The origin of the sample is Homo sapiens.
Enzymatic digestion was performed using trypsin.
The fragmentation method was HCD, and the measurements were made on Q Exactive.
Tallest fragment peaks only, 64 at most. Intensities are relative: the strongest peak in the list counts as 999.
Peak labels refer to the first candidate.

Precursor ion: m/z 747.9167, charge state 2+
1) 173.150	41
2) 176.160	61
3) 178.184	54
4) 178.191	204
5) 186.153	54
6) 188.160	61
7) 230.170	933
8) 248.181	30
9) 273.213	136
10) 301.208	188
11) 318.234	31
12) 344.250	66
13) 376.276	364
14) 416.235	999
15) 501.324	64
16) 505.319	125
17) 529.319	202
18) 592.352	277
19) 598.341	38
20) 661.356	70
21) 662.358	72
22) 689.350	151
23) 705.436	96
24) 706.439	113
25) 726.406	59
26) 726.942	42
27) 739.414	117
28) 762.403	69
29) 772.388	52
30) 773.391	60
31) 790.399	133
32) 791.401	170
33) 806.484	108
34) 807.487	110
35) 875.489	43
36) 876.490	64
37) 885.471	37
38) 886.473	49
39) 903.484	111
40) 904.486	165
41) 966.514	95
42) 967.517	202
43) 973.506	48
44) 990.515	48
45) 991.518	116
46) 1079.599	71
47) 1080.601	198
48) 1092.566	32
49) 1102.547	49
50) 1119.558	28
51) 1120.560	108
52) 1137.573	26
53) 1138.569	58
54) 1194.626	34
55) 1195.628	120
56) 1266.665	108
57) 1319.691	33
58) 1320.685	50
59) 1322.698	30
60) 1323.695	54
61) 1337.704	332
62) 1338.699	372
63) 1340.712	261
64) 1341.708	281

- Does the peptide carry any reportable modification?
  Yes, the peptide is modified: a TMT 6/10/11-plex tag on the N-terminus, carbamidomethylation on C4 and a TMT 6/10/11-plex tag on K9.

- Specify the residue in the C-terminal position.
  K = lysine.

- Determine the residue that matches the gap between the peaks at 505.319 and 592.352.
  The peaks are 87.033 apart, matching serine (S) with residue mass 87.032.

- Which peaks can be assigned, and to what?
  376.276 -> y1 +K(tmt); 505.319 -> y2 +E; 592.352 -> y3 +S; 705.436 -> y4 +L; 806.484 -> y5 +T; 966.514 -> y6 +C(cam); 1079.599 -> y7 +I; 1194.626 -> y8 +D; 301.208 -> b1 +(tmt)-A; 416.235 -> b2 +D; 529.319 -> b3 +I; 689.350 -> b4 +C(cam); 790.399 -> b5 +T; 903.484 -> b6 +L; 990.515 -> b7 +S; 1119.558 -> b8 +E; 772.388 -> b5-H2O; 885.471 -> b6-H2O; 273.213 -> a1; 501.324 -> a3; 661.356 -> a4; 762.403 -> a5; 875.489 -> a6; 230.170 -> whole tag; 807.487 -> y5 13C

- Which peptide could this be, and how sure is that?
  (tmt)-ADIC(cam)TLSEK(tmt) (very high)

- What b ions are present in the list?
  b1, b2, b3, b4, b5, b6, b7 and b8.

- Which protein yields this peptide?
  Albumin (ALB, P02768), residues 535 to 543.

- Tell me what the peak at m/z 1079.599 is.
  m/z 1079.599: y7, the last 7 residues (ICTLSEK), charge 1+.